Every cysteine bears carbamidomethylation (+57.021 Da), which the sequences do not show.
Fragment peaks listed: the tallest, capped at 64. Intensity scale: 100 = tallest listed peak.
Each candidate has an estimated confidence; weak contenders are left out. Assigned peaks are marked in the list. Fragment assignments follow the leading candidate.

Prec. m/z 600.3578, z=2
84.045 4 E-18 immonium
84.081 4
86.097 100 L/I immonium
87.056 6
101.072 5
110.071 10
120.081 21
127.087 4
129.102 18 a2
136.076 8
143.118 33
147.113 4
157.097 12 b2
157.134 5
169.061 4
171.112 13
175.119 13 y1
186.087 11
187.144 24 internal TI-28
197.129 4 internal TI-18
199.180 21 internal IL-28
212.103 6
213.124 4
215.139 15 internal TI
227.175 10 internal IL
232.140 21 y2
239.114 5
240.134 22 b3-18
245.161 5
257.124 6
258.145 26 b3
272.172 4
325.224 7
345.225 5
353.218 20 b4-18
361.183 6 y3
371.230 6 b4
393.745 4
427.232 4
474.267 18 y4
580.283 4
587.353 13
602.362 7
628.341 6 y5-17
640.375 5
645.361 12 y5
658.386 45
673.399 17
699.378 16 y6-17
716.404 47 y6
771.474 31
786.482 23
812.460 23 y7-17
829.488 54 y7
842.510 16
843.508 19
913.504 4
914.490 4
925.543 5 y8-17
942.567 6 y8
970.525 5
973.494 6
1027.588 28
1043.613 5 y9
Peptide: GVTILAK[+43.0058]IEGR, probability 0.90
Elemental formula: C52H94N16O16
Calculated mass: 1198.7034 Da
Explained intensity: 56%
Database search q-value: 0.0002
Residues the ladder does not order: G1-V2

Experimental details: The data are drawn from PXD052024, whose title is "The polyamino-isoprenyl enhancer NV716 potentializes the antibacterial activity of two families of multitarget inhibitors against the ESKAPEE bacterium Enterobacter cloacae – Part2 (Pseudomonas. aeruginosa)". Organism of origin: Pseudomonas aeruginosa BWHPSA046. Sample details: strain: PAO1; material: total cell lysate; extract: streptavidin enrichment of desthiobiotin-clicked proteins. The proteins underwent trypsin digestion. Run on Q Exactive Plus. Charge deconvolution was applied to those fragments whose charge was readable.